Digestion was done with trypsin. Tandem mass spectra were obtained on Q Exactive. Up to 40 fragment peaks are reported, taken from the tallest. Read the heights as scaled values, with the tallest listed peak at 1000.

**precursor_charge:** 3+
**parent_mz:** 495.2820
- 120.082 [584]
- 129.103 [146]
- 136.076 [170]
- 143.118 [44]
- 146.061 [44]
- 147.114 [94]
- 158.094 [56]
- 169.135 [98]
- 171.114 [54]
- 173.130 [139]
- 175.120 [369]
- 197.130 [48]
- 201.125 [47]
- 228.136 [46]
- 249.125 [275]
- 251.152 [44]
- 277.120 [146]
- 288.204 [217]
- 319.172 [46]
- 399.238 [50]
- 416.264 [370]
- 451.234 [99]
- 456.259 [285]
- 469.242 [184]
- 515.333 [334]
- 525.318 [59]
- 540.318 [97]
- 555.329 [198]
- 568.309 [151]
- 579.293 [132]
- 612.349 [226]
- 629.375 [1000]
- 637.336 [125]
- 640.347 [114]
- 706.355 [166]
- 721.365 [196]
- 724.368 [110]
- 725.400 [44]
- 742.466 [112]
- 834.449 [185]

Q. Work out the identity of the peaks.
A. 175.120 y(1), 288.204 y(2), 416.264 y(3), 515.333 y(4), 629.375 y(5), 742.466 y(6), 469.242 b(6), 568.309 b(7), 158.094 y(1)-NH3, 399.238 y(3)-NH3, 612.349 y(5)-NH3, 451.234 b(6)-H2O, 637.336 b(8)-H2O, 724.368 b(9)-H2O, 171.114 a(2), 540.318 a(7), 169.135 int PV-CO, 173.130 int SL-CO, 197.130 int PV, 201.125 int SL, 228.136 int LN

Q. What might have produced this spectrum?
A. TPVGGGVSSLNVQLR, probability 99%

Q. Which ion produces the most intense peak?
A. Peak at m/z 629.375, assigned y(5): the last 5 residues (NVQLR), charge 1+.

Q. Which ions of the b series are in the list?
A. b6 and b7.